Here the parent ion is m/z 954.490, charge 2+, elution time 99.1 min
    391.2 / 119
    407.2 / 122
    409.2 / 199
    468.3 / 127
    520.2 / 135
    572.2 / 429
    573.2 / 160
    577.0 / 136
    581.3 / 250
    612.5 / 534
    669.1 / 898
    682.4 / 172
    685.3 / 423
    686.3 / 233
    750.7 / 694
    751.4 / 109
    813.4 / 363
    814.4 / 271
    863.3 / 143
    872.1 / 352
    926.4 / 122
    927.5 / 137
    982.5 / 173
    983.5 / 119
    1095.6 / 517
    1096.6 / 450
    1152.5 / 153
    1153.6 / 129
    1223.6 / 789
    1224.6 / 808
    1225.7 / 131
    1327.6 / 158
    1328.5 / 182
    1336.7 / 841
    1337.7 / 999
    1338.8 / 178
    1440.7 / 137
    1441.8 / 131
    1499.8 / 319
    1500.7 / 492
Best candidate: (tmtpro)-YITGDQLGALYQDF (0.99)
Backbone bonds with an ion: 8 of 13
Taxon: Homo sapiens
Neutral mass: 1906.965 Da
Termini: one end was not made by the enzyme
Identified fragments: 409.2 y3; 572.2 y4; 685.3 y5; 813.4 y7; 926.4 y8; 1327.6 y12; 1440.7 y13; 468.3 b1; 581.3 b2; 682.4 b3; 982.5 b6; 1095.6 b7; 1223.6 b9; 1336.7 b10; 1499.8 b11; 391.2 y3-H2O; 1152.5 b8 or y10-NH3; 573.2 y4+i; 686.3 y5+i; 983.5 b6+i; 1096.6 b7+i; 1441.8 y13+i

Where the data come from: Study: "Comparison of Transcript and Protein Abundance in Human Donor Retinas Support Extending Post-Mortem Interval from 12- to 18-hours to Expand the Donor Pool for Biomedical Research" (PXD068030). The sample material stems from Homo sapiens. Sample conditions: material: retina (macular punch inferior to fovea); mixed in multiplex: post-mortem interval 12 h and 18 h, 7 donors; fraction: high pH fraction 24% acetonitrile. Enzymatic digestion was performed using trypsin. Which instrument and fragmentation? Orbitrap Eclipse and CID. MS2 resolution: low (0.5 m/z tolerance).